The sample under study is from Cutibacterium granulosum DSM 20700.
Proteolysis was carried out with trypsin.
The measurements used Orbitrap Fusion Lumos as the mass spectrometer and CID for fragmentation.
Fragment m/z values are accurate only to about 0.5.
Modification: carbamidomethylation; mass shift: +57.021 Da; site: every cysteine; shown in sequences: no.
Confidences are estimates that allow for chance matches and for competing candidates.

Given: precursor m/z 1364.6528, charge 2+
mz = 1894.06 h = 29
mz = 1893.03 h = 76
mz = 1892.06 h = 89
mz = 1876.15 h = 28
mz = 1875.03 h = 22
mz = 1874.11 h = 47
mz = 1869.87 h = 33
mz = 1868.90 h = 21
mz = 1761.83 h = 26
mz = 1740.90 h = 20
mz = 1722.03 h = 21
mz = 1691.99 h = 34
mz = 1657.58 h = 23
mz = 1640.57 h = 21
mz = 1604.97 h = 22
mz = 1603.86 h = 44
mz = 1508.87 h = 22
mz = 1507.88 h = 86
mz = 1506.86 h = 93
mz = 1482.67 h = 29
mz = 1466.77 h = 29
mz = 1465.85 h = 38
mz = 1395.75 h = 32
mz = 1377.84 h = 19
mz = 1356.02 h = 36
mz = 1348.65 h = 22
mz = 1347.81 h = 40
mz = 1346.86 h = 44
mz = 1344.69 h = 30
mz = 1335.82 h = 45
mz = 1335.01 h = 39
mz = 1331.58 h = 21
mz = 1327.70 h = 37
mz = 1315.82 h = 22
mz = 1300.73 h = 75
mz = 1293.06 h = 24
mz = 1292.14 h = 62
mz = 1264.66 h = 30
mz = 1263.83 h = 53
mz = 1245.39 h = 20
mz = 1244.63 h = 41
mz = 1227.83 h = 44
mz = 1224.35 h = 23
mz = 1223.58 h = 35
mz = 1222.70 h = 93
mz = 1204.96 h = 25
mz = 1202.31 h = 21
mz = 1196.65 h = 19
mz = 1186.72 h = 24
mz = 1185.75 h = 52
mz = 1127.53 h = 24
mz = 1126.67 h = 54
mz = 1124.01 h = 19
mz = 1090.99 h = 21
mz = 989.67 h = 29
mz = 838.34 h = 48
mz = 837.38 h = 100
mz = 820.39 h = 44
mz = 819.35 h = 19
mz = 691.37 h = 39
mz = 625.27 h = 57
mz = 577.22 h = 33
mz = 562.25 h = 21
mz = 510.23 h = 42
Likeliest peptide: KLGYDIAVEHHAGDNASLPDDAYEK
Probability correct: 99%
Monoisotopic mass: 2727.2776 Da | Precursor mass error: +4.9 ppm | Share of listed intensity explained: 55% | Bonds covered: 12 of 24 | Neutral mass: 2727.291 Da | Residues whose order the peaks leave open: L2-D5, I6-V8, G13-D14, N15-A16, S17-L18, P19-D20, A22-K25
Fragment ions:
510.23: y4
625.27: y5 +D
837.38: y7 +PD
1222.70: y11
1465.85: y14 +AGD
1868.90: y17 +EHH
1300.73: y24++
577.22: b5
989.67: b9
1126.67: b10 +H
1263.83: b11 +H
1335.01: b12 +A
1506.86: b14 +GD
1691.99: b16 +NA
1892.06: b18 +SL
819.35: y7-H2O
1377.84: y13-NH3
1761.83: b17-NH3
1874.11: b18-H2O
1356.02: precursor-H2O++
838.34: y7 M+1
1127.53: b10 M+1
1223.58: y11 M+1
1264.66: b11 M+1
1466.77: y14 M+1
1507.88: b14 M+1
1893.03: b18 M+1